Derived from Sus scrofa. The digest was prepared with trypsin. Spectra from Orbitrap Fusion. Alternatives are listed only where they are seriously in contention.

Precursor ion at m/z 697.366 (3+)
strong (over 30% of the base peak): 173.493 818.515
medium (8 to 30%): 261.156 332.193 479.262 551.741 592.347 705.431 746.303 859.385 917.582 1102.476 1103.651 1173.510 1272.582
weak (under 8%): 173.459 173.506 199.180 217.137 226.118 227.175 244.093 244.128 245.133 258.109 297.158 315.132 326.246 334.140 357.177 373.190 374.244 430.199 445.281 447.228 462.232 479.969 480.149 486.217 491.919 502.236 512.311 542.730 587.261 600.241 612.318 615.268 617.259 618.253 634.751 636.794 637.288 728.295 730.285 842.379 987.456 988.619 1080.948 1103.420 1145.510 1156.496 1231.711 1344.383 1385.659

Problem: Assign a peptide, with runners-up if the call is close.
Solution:
1. MLQEDELQDAVLLLFANK - 0.99

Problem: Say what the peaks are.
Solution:
199.180 int LL-CO
217.137 a2
227.175 int LL
244.093 int QD
244.128 y2-NH3
245.133 b2
258.109 int QE
261.156 y2
315.132 int QDA
326.246 int VLL
332.193 y3
357.177 int LQD
373.190 b3
374.244 int LLF
445.281 int LLFA
462.232 y4-NH3
479.262 y4
486.217 int LQED
502.236 b4
592.347 y5
600.241 b5-NH3
617.259 b5
705.431 y6
728.295 b6-H2O
746.303 b6
818.515 y7
859.385 b7
917.582 y8
987.456 b8
988.619 y9
1102.476 b9
1103.651 y10
1145.510 a10
1156.496 b10-NH3
1173.510 b10
1231.711 y11
1272.582 b11
1385.659 b12

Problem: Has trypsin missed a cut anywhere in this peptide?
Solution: Missed cleavages: none.

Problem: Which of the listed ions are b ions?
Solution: b2, b3, b4, b5, b6, b7, b8, b9, b10, b11 and b12.